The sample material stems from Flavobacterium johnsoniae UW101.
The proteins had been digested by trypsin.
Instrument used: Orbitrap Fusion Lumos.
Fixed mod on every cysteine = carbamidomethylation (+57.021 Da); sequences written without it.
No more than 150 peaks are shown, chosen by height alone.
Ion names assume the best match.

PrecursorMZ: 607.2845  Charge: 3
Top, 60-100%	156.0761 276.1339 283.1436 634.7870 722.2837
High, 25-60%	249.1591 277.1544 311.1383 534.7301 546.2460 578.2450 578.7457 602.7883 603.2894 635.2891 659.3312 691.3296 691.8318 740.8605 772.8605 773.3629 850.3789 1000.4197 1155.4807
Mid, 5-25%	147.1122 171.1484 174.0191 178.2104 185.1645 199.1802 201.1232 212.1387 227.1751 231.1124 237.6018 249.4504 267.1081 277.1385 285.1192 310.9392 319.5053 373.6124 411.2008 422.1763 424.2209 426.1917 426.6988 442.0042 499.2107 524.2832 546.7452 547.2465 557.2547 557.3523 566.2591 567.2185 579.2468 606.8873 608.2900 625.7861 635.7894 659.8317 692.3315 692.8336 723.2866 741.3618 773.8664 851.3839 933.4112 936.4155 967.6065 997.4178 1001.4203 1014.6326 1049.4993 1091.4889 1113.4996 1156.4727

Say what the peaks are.
156.08 y1, 199.18 internal LL-CO, 201.12 internal LS, 227.18 internal LL, 249.16 internal YL-CO, 267.11 y2-H2O, 276.13 b3, 277.14 b3 M+1, 277.15 internal YL, 283.14 internal FY-CO, 285.12 y2, 311.14 internal FY, 422.18 y3, 424.22 internal FYL, 499.21 y9^2+, 534.73 y10^2+, 546.25 y11-CH4SO^2+, 546.75 y11-CH4SO^2+ M+1, 547.25 y11-CH4SO^2+ M+2, 578.25 y11^2+, 578.75 y11^2+ M+1, 579.25 y11^2+ M+2, 602.79 y12-CH4SO^2+, 603.29 y12-CH4SO^2+ M+1, 625.79 y12-H2O^2+, 634.79 y12^2+, 635.29 y12^2+ M+1, 635.79 y12^2+ M+2, 659.33 y13-CH4SO^2+, 659.83 y13-CH4SO^2+ M+1, 691.33 y13^2+, 691.83 y13^2+ M+1, 692.33 y13^2+ M+2, 692.83 y13^2+ M+3, 722.28 y7, 723.29 y7 M+1, 740.86 y14-CH4SO^2+, 741.36 y14-CH4SO^2+ M+1, 772.86 y14^2+, 773.36 y14^2+ M+1, 773.87 y14^2+ M+2, 850.38 y8, 851.38 y8 M+1, 933.41 y9-CH4SO, 997.42 y9, 1091.49 y11-CH4SO, 1155.48 y11

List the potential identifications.
* GAFYLLSAM(+15.99)KGGGEHEH - 0.99